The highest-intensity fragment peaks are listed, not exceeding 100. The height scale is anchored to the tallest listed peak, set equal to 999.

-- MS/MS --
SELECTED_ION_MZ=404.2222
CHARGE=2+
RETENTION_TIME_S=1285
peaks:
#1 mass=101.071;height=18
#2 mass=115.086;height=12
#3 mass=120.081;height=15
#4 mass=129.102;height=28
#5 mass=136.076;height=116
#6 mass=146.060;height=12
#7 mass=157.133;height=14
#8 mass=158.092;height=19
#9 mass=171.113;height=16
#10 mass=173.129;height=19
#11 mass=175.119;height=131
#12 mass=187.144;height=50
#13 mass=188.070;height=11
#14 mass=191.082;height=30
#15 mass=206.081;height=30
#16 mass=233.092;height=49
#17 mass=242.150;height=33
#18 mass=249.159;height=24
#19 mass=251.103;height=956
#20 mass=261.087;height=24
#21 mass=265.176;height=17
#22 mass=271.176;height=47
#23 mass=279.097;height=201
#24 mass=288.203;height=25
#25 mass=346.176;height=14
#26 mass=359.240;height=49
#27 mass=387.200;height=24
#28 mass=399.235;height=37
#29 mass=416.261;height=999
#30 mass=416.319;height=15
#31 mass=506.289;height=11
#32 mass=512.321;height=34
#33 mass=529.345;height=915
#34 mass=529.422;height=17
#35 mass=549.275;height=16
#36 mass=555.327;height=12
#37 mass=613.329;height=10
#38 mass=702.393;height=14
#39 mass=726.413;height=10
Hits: {"DYIGAIR": "very strong, 99%"}
Modified residues: none
Formula: C36H58N10O11
Theoretical neutral mass: 806.4287 Da
Precursor error: +1.5 ppm
Bond coverage: 5 of 6
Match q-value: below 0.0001
Protein: Tetratricopeptide TPR_2 repeat protein (Amuc_1943, B2UNP0)
Protein's organism: Akkermansia muciniphila
Precursor neutral mass: 806.430 Da
Residues whose order the peaks leave open: D1-Y2
Interpreted peaks:
  136.076 imm Y
  158.092 y(1)-NH3
  171.113 IG internal
  175.119 y(1)
  242.150 IGA internal
  251.103 a(2)
  261.087 b(2)-H2O
  265.176 y(5) 2+
  271.176 y(2)-NH3
  279.097 b(2)
  288.203 y(2)
  359.240 y(3)
  399.235 y(4)-NH3
  416.261 y(4)
  512.321 y(5)-NH3
  529.345 y(5)

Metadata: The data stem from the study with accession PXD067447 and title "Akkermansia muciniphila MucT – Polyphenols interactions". Taxonomy: Akkermansia muciniphila ATCC BAA-835. Proteolysis: trypsin. The mass spectrometer used was Orbitrap Exploris 480, with HCD as the fragmentation method.